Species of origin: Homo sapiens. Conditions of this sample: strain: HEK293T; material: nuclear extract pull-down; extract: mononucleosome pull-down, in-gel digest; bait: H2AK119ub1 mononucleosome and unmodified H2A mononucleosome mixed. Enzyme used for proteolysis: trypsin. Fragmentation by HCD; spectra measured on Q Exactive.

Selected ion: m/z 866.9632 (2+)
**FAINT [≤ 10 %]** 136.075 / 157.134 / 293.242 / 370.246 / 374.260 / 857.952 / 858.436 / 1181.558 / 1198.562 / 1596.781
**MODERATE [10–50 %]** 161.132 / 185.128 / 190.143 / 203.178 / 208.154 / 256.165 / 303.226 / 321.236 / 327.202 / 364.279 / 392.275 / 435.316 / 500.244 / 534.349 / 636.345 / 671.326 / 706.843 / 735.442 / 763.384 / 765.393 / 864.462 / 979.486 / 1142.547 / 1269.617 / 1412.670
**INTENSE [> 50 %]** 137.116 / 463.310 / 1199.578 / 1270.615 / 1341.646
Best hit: K[+8.0142]ALAAAGYDVEK[+8.0142]NNSR[+10.0083]
Assignment confidence: confident
Mods: a heavy SILAC label on K1, a heavy SILAC label on K12 and a heavy SILAC label on R16
Monoisotopic mass: 1731.9114 Da
Mass error: +0.3 ppm
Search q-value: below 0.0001
Neutral mass: 1731.912 Da
Fragment assignments: 136.075 imm(Y) | 185.128 y1 | 190.143 b2-H2O | 208.154 b2 | 256.165 int ALA | 293.242 a3 | 303.226 b3-H2O | 321.236 b3 | 327.202 int ALAA | 364.279 a4 | 374.260 b4-H2O | 392.275 b4 | 435.316 a5 | 463.310 b5 | 500.244 y4 | 534.349 b6 | 636.345 y5 | 671.326 y12++ | 706.843 y13++ | 763.384 y14++ | 765.393 y6 | 857.952 prec-H2O++ | 858.436 prec-NH3++ | 864.462 y7 | 979.486 y8 | 1142.547 y9 | 1181.558 y10-H2O | 1199.578 y10 | 1270.615 y11 | 1341.646 y12 | 1412.670 y13 | 1596.781 y15